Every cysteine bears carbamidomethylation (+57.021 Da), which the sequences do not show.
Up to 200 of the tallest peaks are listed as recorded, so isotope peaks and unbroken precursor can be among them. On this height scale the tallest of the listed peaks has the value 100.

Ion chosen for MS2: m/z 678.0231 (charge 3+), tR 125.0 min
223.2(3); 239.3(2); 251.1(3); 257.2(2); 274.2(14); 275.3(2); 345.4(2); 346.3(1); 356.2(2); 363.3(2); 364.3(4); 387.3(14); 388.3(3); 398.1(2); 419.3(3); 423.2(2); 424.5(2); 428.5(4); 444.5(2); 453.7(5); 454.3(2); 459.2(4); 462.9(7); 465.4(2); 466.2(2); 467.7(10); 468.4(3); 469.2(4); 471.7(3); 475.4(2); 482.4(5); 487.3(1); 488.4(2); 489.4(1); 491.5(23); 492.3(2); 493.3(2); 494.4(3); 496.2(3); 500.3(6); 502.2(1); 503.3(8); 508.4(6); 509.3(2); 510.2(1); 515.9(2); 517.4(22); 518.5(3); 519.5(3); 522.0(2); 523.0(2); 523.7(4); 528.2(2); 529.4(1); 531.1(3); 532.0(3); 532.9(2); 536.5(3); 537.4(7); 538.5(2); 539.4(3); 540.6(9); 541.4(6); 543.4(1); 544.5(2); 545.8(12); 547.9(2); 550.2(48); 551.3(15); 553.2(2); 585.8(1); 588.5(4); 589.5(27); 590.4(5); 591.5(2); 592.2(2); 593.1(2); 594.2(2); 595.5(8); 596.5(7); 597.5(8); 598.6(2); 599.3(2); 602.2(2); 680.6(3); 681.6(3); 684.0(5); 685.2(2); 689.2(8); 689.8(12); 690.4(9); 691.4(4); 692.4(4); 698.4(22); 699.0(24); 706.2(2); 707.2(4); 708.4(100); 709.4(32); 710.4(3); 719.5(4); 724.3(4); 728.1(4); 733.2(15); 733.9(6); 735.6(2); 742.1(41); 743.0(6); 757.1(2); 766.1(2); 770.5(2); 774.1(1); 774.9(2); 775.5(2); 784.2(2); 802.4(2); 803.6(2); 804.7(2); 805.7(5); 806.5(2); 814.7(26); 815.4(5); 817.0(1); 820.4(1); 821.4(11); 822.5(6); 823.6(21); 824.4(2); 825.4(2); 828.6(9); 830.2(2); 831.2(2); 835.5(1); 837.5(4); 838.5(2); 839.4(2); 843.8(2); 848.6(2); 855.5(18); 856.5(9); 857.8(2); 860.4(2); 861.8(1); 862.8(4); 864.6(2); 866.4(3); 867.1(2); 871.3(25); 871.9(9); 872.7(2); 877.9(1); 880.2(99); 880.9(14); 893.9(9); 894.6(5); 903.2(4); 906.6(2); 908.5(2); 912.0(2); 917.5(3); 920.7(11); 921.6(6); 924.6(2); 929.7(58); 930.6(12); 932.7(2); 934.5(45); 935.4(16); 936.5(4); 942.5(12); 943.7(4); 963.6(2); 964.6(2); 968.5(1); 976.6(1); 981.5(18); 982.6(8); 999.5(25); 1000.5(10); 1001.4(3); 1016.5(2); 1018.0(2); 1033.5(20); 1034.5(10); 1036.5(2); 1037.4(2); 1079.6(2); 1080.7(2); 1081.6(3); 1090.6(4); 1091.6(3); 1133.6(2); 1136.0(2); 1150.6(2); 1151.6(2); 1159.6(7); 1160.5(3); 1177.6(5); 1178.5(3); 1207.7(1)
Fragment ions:
y(2)+ +VR: 274.2
y(3)+ +L: 387.3
y(6)+ +ASY: 708.4
y(7)+ +F: 855.5
y(8)+ +S: 942.5
y(9)+ +G: 999.5
b(4)+: 466.2
b(6)+ +PE: 692.4
b(7)+ +E: 821.4
b(8)+ +I: 934.5
b(8)++: 467.7
b(9)+ +V: 1033.5
b(9)++: 517.4
b(10)+ +G: 1090.6
b(10)++: 545.8
b(11)+ +S: 1177.6
b(11)++: 589.5
b(13)++ +FA: 698.4
b(14)++ +S: 742.1
b(15)++ +Y: 823.6
b(16)++ +L: 880.2
b(17)++ +V: 929.7
y(6)-H2O+: 690.4
y(7)-H2O+: 837.5
y(9)-H2O+: 981.5
y(9)-H2O++: 491.5
y(11)-H2O++: 597.5
y(16)-H2O++: 893.9
b(8)-NH3+: 917.5
y(4)+ or y(10)++: 550.2
b(13)-NH3++ or b(13)-H2O++: 689.8
y(3)+ isotope: 388.3
y(6)+ isotope: 709.4
b(7)+ isotope: 822.5
y(7)-H2O+ isotope: 838.5
y(7)+ isotope: 856.5
b(8)+ isotope: 935.4
y(8)+ isotope: 943.7
y(9)-H2O+ isotope: 982.6
y(9)+ isotope: 1000.5
b(9)+ isotope: 1034.5
b(11)+ isotope: 1178.5
Possible sequences:
1) NLTHPEEIVGSFASYLVR, probability 99%
Elemental formula: C92H142N24O28
Theoretical neutral mass: 2031.0425 Da
Precursor error: +2.4 ppm
Explained intensity: 59%
Protein: ATP-dependent protease La (B9G79_08100, A0A1Z3N7V9)
Location: 156-173
Protein's organism: Bdellovibrio bacteriovorus
Neutral mass: 2031.047 Da

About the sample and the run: Recorded for this sample: organism: Bdellovibrio bacteriovorus; material: cells; extract: sucrose gradient top fraction (soluble cytosolic proteins); method: LTQ Orbitrap Velos, CID, 120 min stepped gradient. Proteolytic enzyme: trypsin. These are CID spectra. Fragment tolerance: 0.5 m/z.